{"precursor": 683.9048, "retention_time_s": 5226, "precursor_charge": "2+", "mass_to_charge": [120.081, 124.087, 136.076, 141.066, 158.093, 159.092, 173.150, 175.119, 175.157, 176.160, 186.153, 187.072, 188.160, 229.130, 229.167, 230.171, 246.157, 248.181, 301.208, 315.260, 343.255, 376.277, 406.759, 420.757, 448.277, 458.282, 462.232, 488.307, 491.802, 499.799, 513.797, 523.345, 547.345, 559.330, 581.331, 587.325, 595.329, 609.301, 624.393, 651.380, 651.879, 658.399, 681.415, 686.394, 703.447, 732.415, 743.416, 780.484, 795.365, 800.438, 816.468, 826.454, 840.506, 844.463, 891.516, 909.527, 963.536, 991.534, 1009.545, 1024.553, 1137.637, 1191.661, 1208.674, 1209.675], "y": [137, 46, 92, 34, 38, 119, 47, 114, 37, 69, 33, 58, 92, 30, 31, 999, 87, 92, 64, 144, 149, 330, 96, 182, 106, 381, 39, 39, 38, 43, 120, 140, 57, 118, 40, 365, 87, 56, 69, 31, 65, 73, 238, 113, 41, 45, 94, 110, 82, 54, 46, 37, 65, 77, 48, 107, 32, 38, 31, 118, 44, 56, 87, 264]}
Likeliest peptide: [+229.1629]-IDEVGTFK[+229.1629]
Probability: 99%
PTMs: a TMT 6/10/11-plex tag on the N-terminus and a TMT 6/10/11-plex tag on K8
Chemical formula: C57[13C]8H105N11[15N]2O18
Calculated mass: 1365.7910 Da
Error: +3.0 ppm
Explained intensity: 58%
Cleavages seen: 7 of 7
Protein match: Myelin protein P0 (Mpz, A0A5F8MPM4)
Residues: 89-96
Peaks accounted for:
  120.081 imm(F)
  230.171 tag ion
  315.260 a1
  343.255 b1
  376.277 y1
  458.282 b2
  523.345 y2
  559.330 a3
  587.325 b3
  624.393 y3
  658.399 a4
  681.415 y4
  686.394 b4
  743.416 b5
  780.484 y5
  816.468 a6
  826.454 b6-H2O
  844.463 b6
  891.516 y6-H2O
  909.527 y6
  963.536 a7
  991.534 b7
  1024.553 y7

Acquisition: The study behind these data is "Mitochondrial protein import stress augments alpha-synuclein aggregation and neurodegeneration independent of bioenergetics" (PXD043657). Sample from Mus musculus. Sample details: material: spinal cord, Triton X-100 insoluble fraction; extract: 0.5% Triton X-100 insoluble fraction. The proteins had been digested by trypsin. The instrument was Orbitrap Fusion Lumos.